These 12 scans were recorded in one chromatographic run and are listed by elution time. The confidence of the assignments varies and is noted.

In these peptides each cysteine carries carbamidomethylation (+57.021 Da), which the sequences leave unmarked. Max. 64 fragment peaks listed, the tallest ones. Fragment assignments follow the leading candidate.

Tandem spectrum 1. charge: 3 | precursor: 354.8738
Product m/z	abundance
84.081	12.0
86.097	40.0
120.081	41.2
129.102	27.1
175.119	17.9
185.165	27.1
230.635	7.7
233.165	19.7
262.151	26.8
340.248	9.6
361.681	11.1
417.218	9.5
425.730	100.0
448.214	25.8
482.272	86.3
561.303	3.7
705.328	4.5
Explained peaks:
175.119 → y1
230.635 → y3^2
361.681 → y5^2
425.730 → y6^2
482.272 → y7^2
705.328 → y5-17
417.218 → y6-17^2
185.165 → a2
84.081 → K-17 immonium
86.097 → L/I immonium
120.081 → F immonium
Proposed peptide: VLKFDRER
Match confidence: 95%
Modifications: none | Theoretical neutral mass: 1061.5982 Da | Intensity explained: 76% | Taxon: Pseudomonas putida | Order not fixed by the main ion series: F4-D5, R6-E7

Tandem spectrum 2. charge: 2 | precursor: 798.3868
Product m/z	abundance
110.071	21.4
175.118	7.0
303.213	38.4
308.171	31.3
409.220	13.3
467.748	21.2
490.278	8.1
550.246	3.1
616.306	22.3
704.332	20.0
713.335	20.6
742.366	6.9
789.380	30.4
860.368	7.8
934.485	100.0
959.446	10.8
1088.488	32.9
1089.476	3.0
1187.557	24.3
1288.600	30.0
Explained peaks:
175.118 → y1
1187.557 → y10
1288.600 → y11
713.335 → y12^2
308.171 → b3
409.220 → b4
704.332 → y12-18^2
789.380 → precursor-18^2
110.071 → H immonium
Proposed peptide: IGHTDKAVM(ox)MTGYR
Match confidence: 25%
Other possibilities: IHGTDKAVM(ox)MTGYR (5%); IHGTDKAVMM(ox)TGYR (5%)

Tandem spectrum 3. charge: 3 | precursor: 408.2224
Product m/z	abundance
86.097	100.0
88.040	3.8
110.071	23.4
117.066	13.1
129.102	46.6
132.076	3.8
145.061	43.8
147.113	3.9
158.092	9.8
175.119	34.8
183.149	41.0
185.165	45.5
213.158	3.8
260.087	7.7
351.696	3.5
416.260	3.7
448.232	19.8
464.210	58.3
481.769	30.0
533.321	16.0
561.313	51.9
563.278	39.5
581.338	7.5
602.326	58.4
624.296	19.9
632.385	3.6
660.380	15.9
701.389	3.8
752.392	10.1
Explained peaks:
175.119 → y1
464.210 → y4
563.278 → y5
448.232 → b4
561.313 → b5
660.380 → b6
158.092 → y1-17
533.321 → a5
632.385 → a6
185.165 → int(IV-28)
213.158 → int(IV)
86.097 → L/I immonium
88.040 → D immonium
Proposed peptide: RAGYIVVSSDR
Match confidence: 95%
Modifications: none | Theoretical neutral mass: 1221.6466 Da | Intensity explained: 56% | Taxon: Pseudomonas putida | Order not fixed by the main ion series: R1-Y4, S8-D10

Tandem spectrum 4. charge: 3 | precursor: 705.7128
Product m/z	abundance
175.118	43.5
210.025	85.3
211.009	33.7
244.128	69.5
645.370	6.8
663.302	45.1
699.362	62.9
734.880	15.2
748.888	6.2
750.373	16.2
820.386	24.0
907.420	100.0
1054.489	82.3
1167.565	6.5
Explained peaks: none made
Proposed peptide: none found

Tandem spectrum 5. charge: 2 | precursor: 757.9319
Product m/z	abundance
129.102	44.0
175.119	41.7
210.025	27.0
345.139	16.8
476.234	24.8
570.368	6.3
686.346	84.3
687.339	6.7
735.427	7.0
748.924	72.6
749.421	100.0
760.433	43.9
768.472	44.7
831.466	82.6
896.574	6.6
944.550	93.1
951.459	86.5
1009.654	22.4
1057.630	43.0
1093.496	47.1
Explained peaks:
175.119 → y1
760.433 → y6
831.466 → y7
944.550 → y8
1057.630 → y9
345.139 → b3
748.924 → precursor-18^2
749.421 → precursor-17^2
Proposed peptide: QSELLLASQELKR
Match confidence: 98%
Modifications: none | Theoretical neutral mass: 1513.8464 Da | Intensity explained: 55% | Taxon: Pseudomonas putida | Order not fixed by the main ion series: Q1-E3, S8-K12

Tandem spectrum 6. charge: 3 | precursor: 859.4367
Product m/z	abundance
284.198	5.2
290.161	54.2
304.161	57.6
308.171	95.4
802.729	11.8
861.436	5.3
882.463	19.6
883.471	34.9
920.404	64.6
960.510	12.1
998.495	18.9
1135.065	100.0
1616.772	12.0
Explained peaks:
304.161 → y2
920.404 → y7
1616.772 → y13
1135.065 → y19^2
802.729 → y20^3
308.171 → b3
861.436 → b8
960.510 → b9
290.161 → b3-18
Proposed peptide: GIHPDLIDVPKDEVKPEQFDER
Match confidence: 60%

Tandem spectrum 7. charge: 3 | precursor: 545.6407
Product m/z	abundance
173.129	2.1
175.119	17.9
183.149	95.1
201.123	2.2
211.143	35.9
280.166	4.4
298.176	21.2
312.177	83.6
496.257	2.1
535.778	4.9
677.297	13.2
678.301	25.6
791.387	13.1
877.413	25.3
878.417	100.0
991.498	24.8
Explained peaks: none made
Proposed peptide: not identified

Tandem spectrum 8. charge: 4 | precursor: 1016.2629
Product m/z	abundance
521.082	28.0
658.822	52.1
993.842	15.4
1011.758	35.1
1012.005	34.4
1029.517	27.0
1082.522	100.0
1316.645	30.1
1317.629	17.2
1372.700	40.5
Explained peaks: none made
Proposed peptide: unidentified

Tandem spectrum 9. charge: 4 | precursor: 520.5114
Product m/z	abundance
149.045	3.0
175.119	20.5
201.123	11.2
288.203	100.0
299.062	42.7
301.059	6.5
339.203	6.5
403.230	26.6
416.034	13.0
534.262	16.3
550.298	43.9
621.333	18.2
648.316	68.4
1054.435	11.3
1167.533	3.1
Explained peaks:
175.119 → y1
288.203 → y2
403.230 → y3
550.298 → y4
621.333 → y5
534.262 → b8^2
648.316 → b10^2
339.203 → b3-18
Proposed peptide: KIDEDRYFIDYAFDIR
Match confidence: 90%
Modifications: none | Theoretical neutral mass: 2078.0109 Da | Intensity explained: 77% | Taxon: Pseudomonas putida | Order not fixed by the main ion series: K1-F8, I9-D10

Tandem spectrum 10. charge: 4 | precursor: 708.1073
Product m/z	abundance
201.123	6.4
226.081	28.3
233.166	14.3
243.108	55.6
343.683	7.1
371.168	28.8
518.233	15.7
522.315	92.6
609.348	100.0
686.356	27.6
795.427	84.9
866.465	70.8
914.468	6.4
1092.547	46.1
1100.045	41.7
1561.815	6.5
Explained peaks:
522.315 → y4
609.348 → y5
795.427 → y6
866.465 → y7
1561.815 → y13
1100.045 → y20^2
243.108 → b2
371.168 → b3
518.233 → b4
226.081 → b2-17
201.123 → int(IS)
Proposed peptide: NQQFISDAVAGHPELDLQAWSPLHR
Match confidence: 90%
Modifications: none | Theoretical neutral mass: 2828.3994 Da | Intensity explained: 84% | Taxon: Pseudomonas putida | Order not fixed by the main ion series: N1-Q2, S6-H12, P13-Q18, P22-R25

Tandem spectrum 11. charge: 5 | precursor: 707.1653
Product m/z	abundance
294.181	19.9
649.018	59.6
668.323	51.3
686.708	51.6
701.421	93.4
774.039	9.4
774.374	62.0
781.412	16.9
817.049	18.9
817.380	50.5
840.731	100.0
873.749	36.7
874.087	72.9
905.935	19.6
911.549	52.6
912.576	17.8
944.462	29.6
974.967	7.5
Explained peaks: none made
Proposed peptide: no peptide assigned

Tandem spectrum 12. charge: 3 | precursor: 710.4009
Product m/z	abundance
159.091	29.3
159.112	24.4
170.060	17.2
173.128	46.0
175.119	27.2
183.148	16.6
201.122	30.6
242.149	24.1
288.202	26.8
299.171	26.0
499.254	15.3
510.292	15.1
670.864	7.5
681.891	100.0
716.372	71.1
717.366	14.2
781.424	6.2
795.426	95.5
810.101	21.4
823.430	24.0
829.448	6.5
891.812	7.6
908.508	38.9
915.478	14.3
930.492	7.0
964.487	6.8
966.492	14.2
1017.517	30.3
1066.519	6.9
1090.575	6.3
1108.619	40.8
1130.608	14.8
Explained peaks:
510.292 → y4
795.426 → y7
908.508 → y8
242.149 → b2
499.254 → b4
823.430 → b7
1090.575 → b10-18
Proposed peptide: LQEQPINVVSILGIDYSIK
Match confidence: 90%
Modifications: none | Theoretical neutral mass: 2128.1780 Da | Intensity explained: 26% | Taxon: Pseudomonas putida | Order not fixed by the main ion series: L1-Q2, E3-Q4, P5-N7, V8-I11, G13-D15, Y16-K19

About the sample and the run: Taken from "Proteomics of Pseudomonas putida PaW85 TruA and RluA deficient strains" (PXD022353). The origin of the sample is Pseudomonas putida KT2440. Experimental condition: strain: PaW85 (KT2440 isogenic); material: whole cells; genotype: wild type; medium: M9 glucose + casamino acids; time: mid-log phase. The protease here was trypsin. These spectra were measured on LTQ Orbitrap XL.